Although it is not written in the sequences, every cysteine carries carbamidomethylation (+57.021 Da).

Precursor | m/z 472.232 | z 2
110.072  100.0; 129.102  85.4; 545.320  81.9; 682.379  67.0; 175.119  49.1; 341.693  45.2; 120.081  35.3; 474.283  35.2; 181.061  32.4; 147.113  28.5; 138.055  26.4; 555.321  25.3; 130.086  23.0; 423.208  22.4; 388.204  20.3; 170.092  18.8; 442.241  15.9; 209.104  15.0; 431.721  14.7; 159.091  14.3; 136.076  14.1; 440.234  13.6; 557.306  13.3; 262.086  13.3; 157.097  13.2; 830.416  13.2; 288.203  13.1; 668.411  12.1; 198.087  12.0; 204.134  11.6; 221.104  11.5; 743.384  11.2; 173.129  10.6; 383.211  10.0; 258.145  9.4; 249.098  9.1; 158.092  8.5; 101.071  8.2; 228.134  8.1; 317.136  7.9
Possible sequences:
- NM[Oxidation]HAWLR (secure, 99%)
Matched intensity: 48% | Backbone bonds with an ion: 5 of 6 | Protein's organism: Homo sapiens
Ions assigned: [(110.072, "Imm-H"), (158.092, "y1-17"), (159.091, "Imm-W"), (175.119, "y1"), (198.087, "b2-64"), (209.104, "int. HA"), (262.086, "b2"), (288.203, "y2"), (341.693, "y5^2"), (440.234, "precursor-64^2"), (474.283, "y3"), (545.320, "y4"), (682.379, "y5")]

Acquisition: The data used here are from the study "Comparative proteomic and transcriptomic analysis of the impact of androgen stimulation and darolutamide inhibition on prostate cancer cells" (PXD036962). Biological source: Homo sapiens. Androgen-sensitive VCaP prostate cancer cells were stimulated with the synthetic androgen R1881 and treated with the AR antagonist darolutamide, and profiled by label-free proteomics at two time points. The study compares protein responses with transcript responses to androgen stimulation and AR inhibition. Sample conditions: strain: VCaP; material: prostate cancer cell line. Proteins were digested with trypsin. The measurements used Q Exactive Plus as the mass spectrometer and HCD for fragmentation.